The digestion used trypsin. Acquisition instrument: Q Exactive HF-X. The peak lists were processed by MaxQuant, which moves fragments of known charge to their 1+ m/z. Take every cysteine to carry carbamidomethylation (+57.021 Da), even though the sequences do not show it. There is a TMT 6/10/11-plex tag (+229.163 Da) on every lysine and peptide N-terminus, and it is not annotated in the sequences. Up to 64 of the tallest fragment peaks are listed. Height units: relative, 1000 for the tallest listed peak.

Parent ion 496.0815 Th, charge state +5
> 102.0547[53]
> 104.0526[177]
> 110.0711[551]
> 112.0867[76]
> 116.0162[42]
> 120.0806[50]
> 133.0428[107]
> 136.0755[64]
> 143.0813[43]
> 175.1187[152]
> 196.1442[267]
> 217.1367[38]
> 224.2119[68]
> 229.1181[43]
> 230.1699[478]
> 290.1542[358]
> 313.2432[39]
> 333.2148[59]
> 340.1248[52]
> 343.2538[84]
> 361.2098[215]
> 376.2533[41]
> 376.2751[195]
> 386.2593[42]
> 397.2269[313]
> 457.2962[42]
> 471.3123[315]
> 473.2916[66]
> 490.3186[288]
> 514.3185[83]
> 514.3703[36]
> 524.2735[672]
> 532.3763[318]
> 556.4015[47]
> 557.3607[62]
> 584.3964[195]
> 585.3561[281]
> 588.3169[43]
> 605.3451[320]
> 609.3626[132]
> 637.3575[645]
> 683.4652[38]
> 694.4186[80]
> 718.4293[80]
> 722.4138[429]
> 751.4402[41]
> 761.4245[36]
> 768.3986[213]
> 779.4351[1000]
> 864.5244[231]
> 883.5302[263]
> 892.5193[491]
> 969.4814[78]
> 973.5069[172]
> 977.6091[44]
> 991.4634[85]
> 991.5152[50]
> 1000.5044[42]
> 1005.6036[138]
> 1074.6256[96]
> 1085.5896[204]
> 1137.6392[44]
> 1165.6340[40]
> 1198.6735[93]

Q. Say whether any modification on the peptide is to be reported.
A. The answer is no.

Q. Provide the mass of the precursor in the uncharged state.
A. In daltons, 2475.371, from (m/z − 1.00728) × 5.

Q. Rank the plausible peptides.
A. {"GVAGAHGLLCLLSDHVDKR": "very high, 99%"}

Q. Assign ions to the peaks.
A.
| m/z | ion |
|---|---|
| 779.4351 | b7 |
| 110.0711 | imm. H |
| 892.5193 | b8 |
| 230.1699 | intact tag |
| 722.4138 | b6 |
| 532.3763 | y2 |
| 585.3561 | b5 |
| 883.5302 | y5 |
| 864.5244 | a8 |
| 1085.5896 | y7 |
| 175.1187 | y1 |
| 1005.6036 | b9 |
| 133.0428 | imm. C(cam) |
| 1198.6735 | y8 |
| 514.3185 | b4 |
| 694.4186 | a6 |
| 112.0867 | imm. R-NH3 |
| 557.3607 | a5 |
| 340.1248 | SDH internal |
| 977.6091 | a9 |
| 1137.6392 | a10 |
| 386.2593 | b2 |
| 457.2962 | b3 |
| 751.4402 | a7 |
| 1165.6340 | b10 |
| 761.4245 | b7-H2O |